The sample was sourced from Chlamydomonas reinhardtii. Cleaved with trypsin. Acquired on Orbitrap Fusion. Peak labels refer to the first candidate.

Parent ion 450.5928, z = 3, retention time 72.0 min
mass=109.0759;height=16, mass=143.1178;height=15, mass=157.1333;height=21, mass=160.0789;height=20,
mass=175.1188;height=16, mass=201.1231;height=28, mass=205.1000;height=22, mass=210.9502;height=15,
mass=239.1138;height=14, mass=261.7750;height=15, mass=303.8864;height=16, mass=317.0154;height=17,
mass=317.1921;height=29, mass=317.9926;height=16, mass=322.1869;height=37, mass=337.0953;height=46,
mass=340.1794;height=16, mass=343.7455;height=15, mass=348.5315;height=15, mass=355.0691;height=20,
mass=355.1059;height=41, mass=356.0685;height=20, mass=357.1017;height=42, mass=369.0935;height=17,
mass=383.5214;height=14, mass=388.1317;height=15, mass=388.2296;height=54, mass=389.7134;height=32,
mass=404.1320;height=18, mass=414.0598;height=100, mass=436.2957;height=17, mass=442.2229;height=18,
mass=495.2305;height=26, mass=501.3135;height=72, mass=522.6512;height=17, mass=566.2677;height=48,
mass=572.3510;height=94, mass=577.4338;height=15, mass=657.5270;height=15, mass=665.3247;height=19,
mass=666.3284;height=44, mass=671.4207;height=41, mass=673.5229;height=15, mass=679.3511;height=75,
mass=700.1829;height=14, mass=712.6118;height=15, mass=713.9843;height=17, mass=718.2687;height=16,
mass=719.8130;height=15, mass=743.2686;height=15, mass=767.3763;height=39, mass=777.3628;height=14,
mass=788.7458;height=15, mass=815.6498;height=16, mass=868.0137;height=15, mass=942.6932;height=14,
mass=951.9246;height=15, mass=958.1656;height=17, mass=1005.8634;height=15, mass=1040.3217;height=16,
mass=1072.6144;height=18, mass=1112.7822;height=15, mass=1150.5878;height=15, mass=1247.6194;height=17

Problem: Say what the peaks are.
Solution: y1 = 175.1188 | y3 = 317.1921 | y4 = 388.2296 | y5 = 501.3135 | y6 = 572.3510 | y7 = 671.4207 | b2 = 239.1138 | b5 = 495.2305 | b6 = 566.2677 | b7 = 679.3511 | b7 2+ = 340.1794 | b8 2+ = 389.7134

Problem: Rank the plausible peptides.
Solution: HTANAALVALAAAR
Confidence: 99%